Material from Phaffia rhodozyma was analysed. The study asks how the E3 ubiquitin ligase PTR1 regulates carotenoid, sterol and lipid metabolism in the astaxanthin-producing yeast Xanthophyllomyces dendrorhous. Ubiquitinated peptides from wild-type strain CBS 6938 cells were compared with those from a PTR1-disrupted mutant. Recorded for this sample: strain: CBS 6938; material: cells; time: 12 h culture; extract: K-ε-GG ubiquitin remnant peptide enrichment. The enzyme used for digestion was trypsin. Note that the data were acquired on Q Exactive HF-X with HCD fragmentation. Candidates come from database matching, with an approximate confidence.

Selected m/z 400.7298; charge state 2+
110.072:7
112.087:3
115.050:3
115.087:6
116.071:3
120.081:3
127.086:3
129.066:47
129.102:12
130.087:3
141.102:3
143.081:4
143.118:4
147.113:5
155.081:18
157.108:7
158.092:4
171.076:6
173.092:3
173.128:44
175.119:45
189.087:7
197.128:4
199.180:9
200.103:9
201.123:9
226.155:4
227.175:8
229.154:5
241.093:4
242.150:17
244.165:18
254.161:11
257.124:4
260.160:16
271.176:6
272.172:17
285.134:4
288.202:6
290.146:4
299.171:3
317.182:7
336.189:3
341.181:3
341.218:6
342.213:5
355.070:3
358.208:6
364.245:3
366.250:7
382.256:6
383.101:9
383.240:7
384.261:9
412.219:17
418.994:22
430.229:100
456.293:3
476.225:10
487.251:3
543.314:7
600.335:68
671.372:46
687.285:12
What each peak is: 129.102 y1-H2O, 130.087 y1-NH3, 147.113 y1, 173.128 a2, 201.123 b2, 226.155 y2-H2O, 244.165 y2, 341.181 y3-NH3, 358.208 y3, 487.251 y4, 600.335 y5
Top candidate: TVLENPK (confidence 98%)
Elemental formula: C35H61N9O12 | Share of listed intensity explained: 23% | Bonds covered: 5 of 6 | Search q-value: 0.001 | Species: Phaffia rhodozyma | Neutral mass: 799.445 Da